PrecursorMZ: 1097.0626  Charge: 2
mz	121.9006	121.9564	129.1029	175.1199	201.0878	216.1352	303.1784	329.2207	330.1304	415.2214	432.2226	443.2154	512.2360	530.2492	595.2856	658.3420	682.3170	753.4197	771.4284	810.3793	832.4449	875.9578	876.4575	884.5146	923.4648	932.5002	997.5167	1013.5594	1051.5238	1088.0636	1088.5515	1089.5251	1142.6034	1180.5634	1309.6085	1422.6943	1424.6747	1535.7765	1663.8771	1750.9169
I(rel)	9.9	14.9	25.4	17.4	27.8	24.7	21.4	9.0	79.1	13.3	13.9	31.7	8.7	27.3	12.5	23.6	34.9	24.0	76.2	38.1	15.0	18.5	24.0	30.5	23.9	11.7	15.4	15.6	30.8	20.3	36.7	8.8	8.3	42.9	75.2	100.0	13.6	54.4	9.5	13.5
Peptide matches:
1. AEEISKIIEEQIQSYEQR, 99%
Elemental formula: C94H153N25O35 | Precursor error: +6.6 ppm | Explained intensity: 92% | Cleavages seen: 16 of 17 | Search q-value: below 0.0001 | Species: Nitratidesulfovibrio vulgaris
Peak assignments: 175.12 = y1; 201.09 = b2; 216.14 = internal SK; 303.18 = y2; 329.22 = internal ISK; 330.13 = b3; 415.22 = a4; 432.22 = y3; 443.22 = b4; 512.24 = b5-H2O; 530.25 = b5; 595.29 = y4; 658.34 = b6; 682.32 = y5; 753.42 = b7-H2O; 771.43 = b7; 810.38 = y6; 832.44 = y13++; 875.96 = y14++; 876.46 = y14++ isotope; 884.51 = b8; 923.46 = y7; 932.50 = y15++; 1013.56 = b9; 1051.52 = y8; 1088.06 = parent-H2O++; 1088.55 = parent-NH3++; 1142.60 = b10; 1180.56 = y9; 1309.61 = y10; 1422.69 = y11; 1535.78 = y12; 1663.88 = y13; 1750.92 = y14

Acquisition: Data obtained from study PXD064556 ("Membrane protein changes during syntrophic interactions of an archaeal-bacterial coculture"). The study covers Nitratidesulfovibrio vulgaris str. Hildenborough and Methanococcus maripaludis S2. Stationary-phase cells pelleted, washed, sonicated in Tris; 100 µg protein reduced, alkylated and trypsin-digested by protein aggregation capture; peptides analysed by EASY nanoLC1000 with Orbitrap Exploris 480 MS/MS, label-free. Experimental condition: material: whole cells; medium: CCMA medium, anaerobic, 37 °C; time: stationary phase. Enzyme used for proteolysis: trypsin. The mass spectrometer used was Orbitrap Exploris 480, with HCD as the fragmentation method.